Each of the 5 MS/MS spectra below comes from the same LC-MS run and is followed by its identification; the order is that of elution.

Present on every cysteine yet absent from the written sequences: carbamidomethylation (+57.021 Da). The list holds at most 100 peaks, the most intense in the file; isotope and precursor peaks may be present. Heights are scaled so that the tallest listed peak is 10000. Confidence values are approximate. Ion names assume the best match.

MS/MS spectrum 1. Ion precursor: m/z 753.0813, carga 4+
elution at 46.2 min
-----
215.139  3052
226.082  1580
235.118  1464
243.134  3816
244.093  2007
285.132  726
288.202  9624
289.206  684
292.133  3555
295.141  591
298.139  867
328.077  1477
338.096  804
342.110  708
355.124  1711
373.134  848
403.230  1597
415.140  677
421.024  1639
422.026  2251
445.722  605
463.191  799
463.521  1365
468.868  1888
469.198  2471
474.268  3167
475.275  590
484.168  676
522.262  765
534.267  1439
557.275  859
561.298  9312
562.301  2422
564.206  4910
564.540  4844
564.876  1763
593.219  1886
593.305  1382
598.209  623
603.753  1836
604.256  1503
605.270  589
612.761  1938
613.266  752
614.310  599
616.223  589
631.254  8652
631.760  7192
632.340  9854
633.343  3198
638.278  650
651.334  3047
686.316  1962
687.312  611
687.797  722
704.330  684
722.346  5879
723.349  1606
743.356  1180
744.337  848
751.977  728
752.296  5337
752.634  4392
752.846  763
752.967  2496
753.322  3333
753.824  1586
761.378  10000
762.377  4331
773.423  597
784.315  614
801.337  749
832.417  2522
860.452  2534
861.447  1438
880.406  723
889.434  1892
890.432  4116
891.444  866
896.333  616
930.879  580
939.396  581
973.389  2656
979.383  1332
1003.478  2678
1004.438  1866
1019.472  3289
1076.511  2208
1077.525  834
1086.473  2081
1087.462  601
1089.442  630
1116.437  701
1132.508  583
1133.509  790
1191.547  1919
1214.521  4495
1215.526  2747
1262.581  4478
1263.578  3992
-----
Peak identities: y2 at 288.202 | y3 at 403.230 | y4 at 474.268 | y5 at 561.298 | y6 at 632.340 | y7 at 761.378 | y8 at 832.417 | y9 at 889.434 | y10 at 1003.478 | y11 at 1132.508 | b5 at 522.262 | b6 at 593.305 | b7 at 722.346 | b9 at 890.432 | b9²⁺ at 445.722 | b10 at 1019.472 | b11 at 1133.509 | b12 at 1262.581 | b17²⁺ at 939.396 | b20²⁺ at 1089.442 | y7-H2O at 743.356 | y7-NH3 at 744.337 | y15-H2O²⁺ at 801.337 | b7-H2O at 704.330 | b17-NH3²⁺ at 930.879 | b21-NH3²⁺ at 1116.437 | int(EN-H2O) at 226.082 | int(PH) at 235.118 | int(EN) at 244.093 | int(AEP) at 298.139 | int(ENE-H2O) at 355.124 | int(ENE) at 373.134 | int(PHVAE) at 534.267 | y2 isotope at 289.206 | y4 isotope at 475.275 | y5 isotope at 562.301 | y6 isotope at 633.343 | b7 isotope at 723.349 | y7 isotope at 762.377 | b12 isotope at 1263.578
Candidate: STPHVAEPAENEQDEQDENGAEASADLR (prob. 99%)
From protein: Moesin (MSN, P26038)
Residues whose order the peaks leave open: S1-V5, P8-A9, Q13-D17, L27-R28

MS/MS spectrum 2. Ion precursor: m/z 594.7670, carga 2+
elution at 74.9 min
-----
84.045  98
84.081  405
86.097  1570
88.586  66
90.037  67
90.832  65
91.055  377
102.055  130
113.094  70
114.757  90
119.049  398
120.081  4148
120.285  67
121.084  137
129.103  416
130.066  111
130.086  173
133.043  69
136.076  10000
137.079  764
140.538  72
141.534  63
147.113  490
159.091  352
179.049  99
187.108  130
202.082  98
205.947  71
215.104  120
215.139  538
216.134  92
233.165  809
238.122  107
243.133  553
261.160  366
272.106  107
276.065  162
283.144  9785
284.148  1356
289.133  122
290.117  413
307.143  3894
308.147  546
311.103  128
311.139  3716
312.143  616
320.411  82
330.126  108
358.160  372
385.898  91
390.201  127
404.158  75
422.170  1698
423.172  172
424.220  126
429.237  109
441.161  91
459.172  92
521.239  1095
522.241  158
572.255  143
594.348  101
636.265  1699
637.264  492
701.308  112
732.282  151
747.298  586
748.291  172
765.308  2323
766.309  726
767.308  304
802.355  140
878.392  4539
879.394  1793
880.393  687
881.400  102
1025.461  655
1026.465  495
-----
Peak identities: y1 at 147.113 | y2 at 307.143 | y3 at 422.170 | y4 at 521.239 | y5 at 636.265 | y6 at 765.308 | y7 at 878.392 | y8 at 1025.461 | b2 at 311.139 | b3 at 424.220 | y1-H2O at 129.103 | y1-NH3 at 130.086 | y2-H2O at 289.133 | y2-NH3 at 290.117 | y3-H2O at 404.158 | y6-H2O at 747.298 | a2 at 283.144 | int(DV-CO) at 187.108 | int(DV) at 215.104 | int(LE-CO) at 215.139 | int(FL-CO) at 233.165 | int(LE) at 243.133 | int(FL) at 261.160 | int(DC) at 276.065 | int(LED) at 358.160 | int(FLE) at 390.201 | int(EDVD) at 459.172 | imm E-H2O at 84.045 | imm K-NH3 at 84.081 | imm L/I at 86.097 | imm E at 102.055 | imm F at 120.081 | imm C(cam) at 133.043 | imm Y at 136.076 | imm F isotope at 121.084 | imm Y isotope at 137.079 | a2 isotope at 284.148 | y2 isotope at 308.147 | b2 isotope at 312.143 | y3 isotope at 423.172 | y4 isotope at 522.241 | y5 isotope at 637.264 | y6 isotope at 766.309 | y6 2nd isotope at 767.308 | y7 isotope at 879.394 | y7 2nd isotope at 880.393 | y7 3rd isotope at 881.400 | y8 isotope at 1026.465
Candidate: YFLEDVDCK (prob. 99%)
From protein: Protein kinase C delta type (PRKCD, Q05655)
Residues whose order the peaks leave open: none

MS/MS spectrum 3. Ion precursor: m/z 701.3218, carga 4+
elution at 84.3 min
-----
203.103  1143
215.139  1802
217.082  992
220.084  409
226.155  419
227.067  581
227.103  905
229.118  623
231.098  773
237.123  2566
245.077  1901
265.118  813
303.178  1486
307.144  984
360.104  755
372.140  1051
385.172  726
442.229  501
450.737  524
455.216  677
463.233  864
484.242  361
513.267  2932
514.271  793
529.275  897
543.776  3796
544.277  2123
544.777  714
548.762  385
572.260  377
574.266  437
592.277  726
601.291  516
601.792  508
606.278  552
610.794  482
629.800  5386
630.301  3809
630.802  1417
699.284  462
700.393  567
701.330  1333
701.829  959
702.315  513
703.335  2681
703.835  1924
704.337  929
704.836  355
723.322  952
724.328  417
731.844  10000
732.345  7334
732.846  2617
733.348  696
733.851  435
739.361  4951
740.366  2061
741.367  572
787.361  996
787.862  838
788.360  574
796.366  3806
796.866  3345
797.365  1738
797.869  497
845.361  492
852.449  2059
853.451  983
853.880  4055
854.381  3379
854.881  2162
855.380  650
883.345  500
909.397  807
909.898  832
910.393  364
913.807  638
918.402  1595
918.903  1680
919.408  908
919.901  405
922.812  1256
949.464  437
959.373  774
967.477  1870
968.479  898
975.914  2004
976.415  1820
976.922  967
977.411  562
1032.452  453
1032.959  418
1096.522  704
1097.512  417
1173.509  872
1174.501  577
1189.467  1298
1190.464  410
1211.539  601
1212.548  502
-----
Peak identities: y2 at 303.178 | y4 at 529.275 | y7²⁺ at 450.737 | y8²⁺ at 543.776 | y9²⁺ at 601.291 | y10²⁺ at 629.800 | y11²⁺ at 703.335 | y12²⁺ at 731.844 | y13²⁺ at 796.366 | y14²⁺ at 853.880 | y15²⁺ at 918.402 | y16²⁺ at 975.914 | y17²⁺ at 1032.452 | b2 at 226.155 | b4 at 442.229 | b5 at 513.267 | b7 at 739.361 | b8 at 852.449 | b9 at 967.477 | b9²⁺ at 484.242 | b10 at 1096.522 | b10²⁺ at 548.762 | b11 at 1211.539 | b11²⁺ at 606.278 | y9-H2O²⁺ at 592.277 | y12-NH3²⁺ at 723.322 | y13-H2O²⁺ at 787.361 | y14-NH3²⁺ at 845.361 | y15-H2O²⁺ at 909.397 | b9-H2O at 949.464 | int(SE) at 217.082 | int(DE-H2O) at 227.067 | int(PE) at 227.103 | int(LD) at 229.118 | int(DE) at 245.077 | int(DED) at 360.104 | int(PSEA) at 385.172 | int(PELD) at 455.216 | int(PELDED) at 699.284 | b5 isotope at 514.271 | y8²⁺ isotope at 544.277 | y8²⁺ 2nd isotope at 544.777 | y9²⁺ isotope at 601.792 | y10²⁺ isotope at 630.301 | y10²⁺ 2nd isotope at 630.802 | y11²⁺ isotope at 703.835 | y11²⁺ 2nd isotope at 704.337 | y11²⁺ 3rd isotope at 704.836 | y12²⁺ isotope at 732.345 | y12²⁺ 2nd isotope at 732.846 | y12²⁺ 3rd isotope at 733.348 | b7 isotope at 740.366 | b7 2nd isotope at 741.367 | y13-H2O²⁺ isotope at 787.862 | y13-H2O²⁺ 2nd isotope at 788.360 | y13²⁺ isotope at 796.866 | y13²⁺ 2nd isotope at 797.365 | y13²⁺ 3rd isotope at 797.869 | b8 isotope at 853.451 | y14²⁺ isotope at 854.381 | y14²⁺ 2nd isotope at 854.881 | y14²⁺ 3rd isotope at 855.380 | y15-H2O²⁺ isotope at 909.898 | y15-H2O²⁺ 2nd isotope at 910.393 | y15²⁺ isotope at 918.903 | y15²⁺ 2nd isotope at 919.408 | y15²⁺ 3rd isotope at 919.901 | b9 isotope at 968.479 | y16²⁺ isotope at 976.415 | y16²⁺ 2nd isotope at 976.922 | y17²⁺ isotope at 1032.959 | b11 isotope at 1212.548
Candidate: KPSEAPELDEDEGFGDWSQRPEQR (prob. 99%)
From protein: Lymphocyte-specific protein 1 (LSP1, P33241)
Residues whose order the peaks leave open: K1-P2, S3-E4, P6-E7, S18-R20, P21-E22, Q23-R24

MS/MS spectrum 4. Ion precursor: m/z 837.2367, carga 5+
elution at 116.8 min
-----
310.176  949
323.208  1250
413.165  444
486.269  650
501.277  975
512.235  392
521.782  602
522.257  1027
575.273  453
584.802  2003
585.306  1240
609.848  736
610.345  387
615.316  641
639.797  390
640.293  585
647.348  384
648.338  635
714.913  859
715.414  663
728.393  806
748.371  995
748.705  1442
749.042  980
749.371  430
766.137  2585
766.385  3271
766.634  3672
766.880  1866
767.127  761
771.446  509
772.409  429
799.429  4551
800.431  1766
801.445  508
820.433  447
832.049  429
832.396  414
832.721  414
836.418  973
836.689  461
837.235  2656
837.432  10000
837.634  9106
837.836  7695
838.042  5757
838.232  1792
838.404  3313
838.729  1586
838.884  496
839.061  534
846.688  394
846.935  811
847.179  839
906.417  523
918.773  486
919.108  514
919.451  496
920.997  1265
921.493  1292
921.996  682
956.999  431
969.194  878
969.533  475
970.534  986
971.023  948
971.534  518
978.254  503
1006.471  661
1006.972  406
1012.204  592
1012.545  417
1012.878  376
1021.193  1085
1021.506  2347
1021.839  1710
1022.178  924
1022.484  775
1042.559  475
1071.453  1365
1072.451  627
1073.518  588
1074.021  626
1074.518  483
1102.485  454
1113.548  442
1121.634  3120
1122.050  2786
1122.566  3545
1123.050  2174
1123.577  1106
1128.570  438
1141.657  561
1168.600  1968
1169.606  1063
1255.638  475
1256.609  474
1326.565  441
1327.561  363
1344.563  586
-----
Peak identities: y4 at 501.277 | y5 at 648.338 | y7 at 906.417 | y9²⁺ at 575.273 | y10²⁺ at 639.797 | y18²⁺ at 1073.518 | y19²⁺ at 1122.050 | y19³⁺ at 748.371 | y24³⁺ at 918.773 | y27³⁺ at 1021.193 | y30³⁺ at 1128.570 | b4 at 486.269 | b5 at 615.316 | b6 at 728.393 | b7 at 799.429 | b10 at 1121.634 | b11²⁺ at 609.848 | b13²⁺ at 714.913 | b17²⁺ at 920.997 | b18²⁺ at 970.534 | b18³⁺ at 647.348 | y19-NH3²⁺ at 1113.548 | y22-H2O²⁺ at 1255.638 | precursor⁵⁺ at 837.235 | int(PPK) at 323.208 | int(PEGE) at 413.165 | int(PEGEV) at 512.235 | b11²⁺ isotope at 610.345 | y10²⁺ isotope at 640.293 | b13²⁺ isotope at 715.414 | y19³⁺ isotope at 748.705 | y19³⁺ 2nd isotope at 749.042 | y19³⁺ 3rd isotope at 749.371 | b7 isotope at 800.431 | precursor⁵⁺ isotope at 837.432 | precursor⁵⁺ 2nd isotope at 837.634 | precursor⁵⁺ 3rd isotope at 837.836 | y24³⁺ isotope at 919.108 | b17²⁺ isotope at 921.493 | b17²⁺ 2nd isotope at 921.996 | y18²⁺ isotope at 1074.021 | y18²⁺ 2nd isotope at 1074.518
Candidate: RLTDELAPPKPPLPEGEVPPPRPPPPEEKDEEFPEQK (prob. 90%)
From protein: Vinculin (VCL, P18206)
Residues whose order the peaks leave open: R1-D4, P8-K10, P12-L13, P14-E17, P20-E27, K29-D30, P34-K37

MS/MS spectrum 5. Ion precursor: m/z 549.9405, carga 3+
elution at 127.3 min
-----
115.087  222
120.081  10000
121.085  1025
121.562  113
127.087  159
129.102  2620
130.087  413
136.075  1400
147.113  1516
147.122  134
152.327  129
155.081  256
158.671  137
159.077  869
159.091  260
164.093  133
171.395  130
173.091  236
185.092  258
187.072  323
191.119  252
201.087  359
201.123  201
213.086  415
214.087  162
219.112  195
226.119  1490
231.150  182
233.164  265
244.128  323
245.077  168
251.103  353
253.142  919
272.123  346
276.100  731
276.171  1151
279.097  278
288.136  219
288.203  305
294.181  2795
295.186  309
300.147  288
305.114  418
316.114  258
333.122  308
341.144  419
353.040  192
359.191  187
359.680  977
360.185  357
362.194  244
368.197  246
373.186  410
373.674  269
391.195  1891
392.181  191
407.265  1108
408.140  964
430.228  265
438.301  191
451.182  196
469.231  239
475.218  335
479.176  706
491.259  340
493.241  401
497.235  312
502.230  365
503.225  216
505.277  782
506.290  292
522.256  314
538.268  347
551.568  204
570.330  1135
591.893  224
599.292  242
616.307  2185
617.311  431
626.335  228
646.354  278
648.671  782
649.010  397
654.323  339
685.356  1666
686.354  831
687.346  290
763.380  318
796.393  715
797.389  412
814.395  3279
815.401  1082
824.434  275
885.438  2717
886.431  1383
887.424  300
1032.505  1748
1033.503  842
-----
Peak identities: y1 at 147.113 | y2 at 294.181 | y3 at 407.265 | y4 at 570.330 | y5 at 685.356 | y6 at 814.395 | y7 at 885.438 | y8 at 1032.505 | b2 at 276.171 | b3 at 391.195 | b5 at 616.307 | b6 at 763.380 | y1-H2O at 129.102 | y1-NH3 at 130.087 | y6-H2O at 796.393 | b3-H2O at 373.186 | b5-NH3 at 599.292 | b5-NH3²⁺ at 300.147 | b6-NH3²⁺ at 373.674 | int(AE-CO) at 173.091 | int(DP-CO) at 185.092 | int(FA-CO) at 191.119 | int(AE) at 201.087 | int(DP) at 213.086 | int(FA) at 219.112 | int(PQ) at 226.119 | int(KD) at 244.128 | int(ED) at 245.077 | int(DY-CO) at 251.103 | int(DY) at 279.097 | int(AED) at 316.114 | int(DPQ) at 341.144 | int(DYI) at 392.181 | int(EDY) at 408.140 | int(AEDY) at 479.176 | imm F at 120.081 | imm Y at 136.075 | imm F isotope at 121.085 | y2 isotope at 295.186 | b5 isotope at 617.311 | y5 isotope at 686.354 | y6-H2O isotope at 797.389 | y6 isotope at 815.401 | y8 isotope at 1033.503
Candidate: FKDPQFAEDYIFK (prob. 99%)
From protein: 5'-3' exoribonuclease 2 (XRN2, Q9H0D6)
Residues whose order the peaks leave open: F1-K2, P4-Q5

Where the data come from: The sample was sourced from Homo sapiens. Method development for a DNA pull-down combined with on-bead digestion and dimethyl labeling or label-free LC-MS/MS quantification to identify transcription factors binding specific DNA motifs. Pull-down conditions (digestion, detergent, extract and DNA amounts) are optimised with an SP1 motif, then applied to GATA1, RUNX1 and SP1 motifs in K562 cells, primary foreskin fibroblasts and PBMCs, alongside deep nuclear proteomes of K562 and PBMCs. Sample conditions: material: peripheral blood mononuclear cell nuclear extract; treatment: none (nuclear proteome); extract: nuclear extract, FASP digest; method: label-free, SAX fractionation; fraction: SAX pH 3. Precursor fragmentation: HCD.